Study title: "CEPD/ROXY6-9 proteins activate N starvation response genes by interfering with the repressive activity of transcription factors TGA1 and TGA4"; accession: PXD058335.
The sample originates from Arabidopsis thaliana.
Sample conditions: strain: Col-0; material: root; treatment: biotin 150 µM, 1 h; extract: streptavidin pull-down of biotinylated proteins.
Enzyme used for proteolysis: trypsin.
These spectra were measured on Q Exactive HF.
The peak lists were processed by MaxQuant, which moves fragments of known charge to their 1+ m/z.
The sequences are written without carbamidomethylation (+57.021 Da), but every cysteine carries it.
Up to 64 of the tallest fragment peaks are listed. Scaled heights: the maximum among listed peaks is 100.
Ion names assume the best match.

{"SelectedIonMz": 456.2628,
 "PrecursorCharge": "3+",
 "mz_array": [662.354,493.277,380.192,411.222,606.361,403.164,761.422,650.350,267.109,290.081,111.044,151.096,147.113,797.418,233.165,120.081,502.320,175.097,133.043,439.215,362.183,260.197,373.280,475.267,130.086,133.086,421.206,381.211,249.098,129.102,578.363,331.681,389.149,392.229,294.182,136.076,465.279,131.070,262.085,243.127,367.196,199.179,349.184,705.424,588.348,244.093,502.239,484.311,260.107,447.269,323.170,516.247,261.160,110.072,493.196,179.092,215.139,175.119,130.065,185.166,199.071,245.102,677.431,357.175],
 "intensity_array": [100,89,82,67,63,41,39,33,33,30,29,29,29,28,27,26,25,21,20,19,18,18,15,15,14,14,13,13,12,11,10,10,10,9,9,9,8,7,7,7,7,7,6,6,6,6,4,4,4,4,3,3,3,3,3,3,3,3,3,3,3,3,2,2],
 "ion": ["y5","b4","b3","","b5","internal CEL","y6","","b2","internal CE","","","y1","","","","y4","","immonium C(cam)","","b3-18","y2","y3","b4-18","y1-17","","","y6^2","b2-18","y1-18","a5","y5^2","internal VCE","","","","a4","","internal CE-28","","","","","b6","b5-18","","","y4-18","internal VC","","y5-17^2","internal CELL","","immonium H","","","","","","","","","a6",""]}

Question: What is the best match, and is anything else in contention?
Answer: EHLLIVCELLK
Confidence: 99%